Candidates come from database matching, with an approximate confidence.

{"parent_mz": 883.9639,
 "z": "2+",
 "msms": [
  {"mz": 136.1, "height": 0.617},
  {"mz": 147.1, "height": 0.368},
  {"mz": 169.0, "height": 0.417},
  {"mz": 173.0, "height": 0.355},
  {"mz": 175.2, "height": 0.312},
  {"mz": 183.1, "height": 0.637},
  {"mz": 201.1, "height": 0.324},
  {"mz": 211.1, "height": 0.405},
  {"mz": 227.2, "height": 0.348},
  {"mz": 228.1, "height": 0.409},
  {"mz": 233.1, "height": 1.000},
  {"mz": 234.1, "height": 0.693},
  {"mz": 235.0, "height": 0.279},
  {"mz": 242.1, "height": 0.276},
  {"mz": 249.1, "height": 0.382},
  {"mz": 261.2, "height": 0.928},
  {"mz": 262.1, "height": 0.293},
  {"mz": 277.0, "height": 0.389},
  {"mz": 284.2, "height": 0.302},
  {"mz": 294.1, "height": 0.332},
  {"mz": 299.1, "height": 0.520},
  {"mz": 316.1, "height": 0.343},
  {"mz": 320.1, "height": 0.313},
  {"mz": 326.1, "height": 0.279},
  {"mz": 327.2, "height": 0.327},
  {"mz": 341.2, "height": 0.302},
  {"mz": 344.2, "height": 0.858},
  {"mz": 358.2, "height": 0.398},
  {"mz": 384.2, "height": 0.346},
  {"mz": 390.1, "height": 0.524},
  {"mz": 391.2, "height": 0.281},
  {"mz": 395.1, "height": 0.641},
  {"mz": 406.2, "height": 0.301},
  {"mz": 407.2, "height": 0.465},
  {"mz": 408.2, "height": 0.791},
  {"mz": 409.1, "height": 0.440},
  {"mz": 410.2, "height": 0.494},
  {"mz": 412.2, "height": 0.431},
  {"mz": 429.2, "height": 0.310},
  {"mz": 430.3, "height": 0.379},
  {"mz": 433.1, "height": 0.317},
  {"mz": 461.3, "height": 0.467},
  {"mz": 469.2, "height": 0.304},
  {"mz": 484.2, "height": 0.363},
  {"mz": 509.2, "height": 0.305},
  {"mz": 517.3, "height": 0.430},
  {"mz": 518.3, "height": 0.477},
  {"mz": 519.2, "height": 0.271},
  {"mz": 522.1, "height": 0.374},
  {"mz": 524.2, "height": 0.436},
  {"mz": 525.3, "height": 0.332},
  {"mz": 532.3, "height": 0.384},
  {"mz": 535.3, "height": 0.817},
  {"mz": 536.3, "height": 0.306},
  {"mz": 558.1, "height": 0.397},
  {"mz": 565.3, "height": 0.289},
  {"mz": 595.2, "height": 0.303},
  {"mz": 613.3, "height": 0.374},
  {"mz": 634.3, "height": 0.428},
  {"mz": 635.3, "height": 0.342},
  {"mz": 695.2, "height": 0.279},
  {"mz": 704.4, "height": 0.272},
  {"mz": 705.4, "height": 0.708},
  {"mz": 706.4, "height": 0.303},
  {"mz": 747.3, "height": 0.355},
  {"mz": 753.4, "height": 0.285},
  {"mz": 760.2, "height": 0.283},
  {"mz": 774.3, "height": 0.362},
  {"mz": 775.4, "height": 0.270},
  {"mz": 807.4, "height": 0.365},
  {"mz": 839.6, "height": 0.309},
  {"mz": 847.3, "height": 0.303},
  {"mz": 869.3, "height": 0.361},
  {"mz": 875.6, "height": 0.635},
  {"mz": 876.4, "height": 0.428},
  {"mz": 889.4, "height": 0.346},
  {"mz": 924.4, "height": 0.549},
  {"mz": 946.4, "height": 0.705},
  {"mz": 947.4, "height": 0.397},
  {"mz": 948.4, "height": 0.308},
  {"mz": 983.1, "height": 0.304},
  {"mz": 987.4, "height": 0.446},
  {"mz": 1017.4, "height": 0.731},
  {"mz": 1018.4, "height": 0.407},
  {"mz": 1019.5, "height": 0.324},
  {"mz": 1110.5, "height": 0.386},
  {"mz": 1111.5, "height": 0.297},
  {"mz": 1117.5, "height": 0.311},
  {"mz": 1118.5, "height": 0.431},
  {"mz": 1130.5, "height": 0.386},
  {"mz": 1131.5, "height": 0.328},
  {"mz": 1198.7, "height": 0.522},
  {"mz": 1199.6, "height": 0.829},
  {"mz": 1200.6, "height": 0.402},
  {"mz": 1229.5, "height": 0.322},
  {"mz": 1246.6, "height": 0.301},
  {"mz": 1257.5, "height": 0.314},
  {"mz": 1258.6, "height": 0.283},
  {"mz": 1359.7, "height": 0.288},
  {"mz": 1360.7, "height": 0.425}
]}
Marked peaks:
y1+	147.1
y2+	294.1
y3+	407.2
y4+	535.3
y5+	634.3
y6+	705.4
y8+	875.6
y10+	1117.5
y11+	1246.6
y12+	1359.7
b2+	261.2
b3+	408.2
b12+	1360.7
y4-H2O+	517.3
b6-NH3+	747.3
a2+	233.1
y4+ isotope	536.3
y6+ isotope	706.4
y8+ isotope	876.4
Candidate peptides:
#1 M(+15.99)LM(+15.99)LENQGLAVQLFK, high
Modified residues: oxidation on M1 and oxidation on M3 | Calculated monoisotopic mass: 1765.9107 Da | Matched intensity: 23% | Bonds covered: 11 of 14 | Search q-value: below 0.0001 | From protein: Uncharacterized protein (Tery_1090, Q116W8)

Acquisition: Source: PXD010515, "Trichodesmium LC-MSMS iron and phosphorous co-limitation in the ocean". Source species: Trichodesmium erythraeum IMS101. The enzyme used for digestion was trypsin. Run on Orbitrap Fusion. The fragment scans are low resolution (about ±0.5 m/z).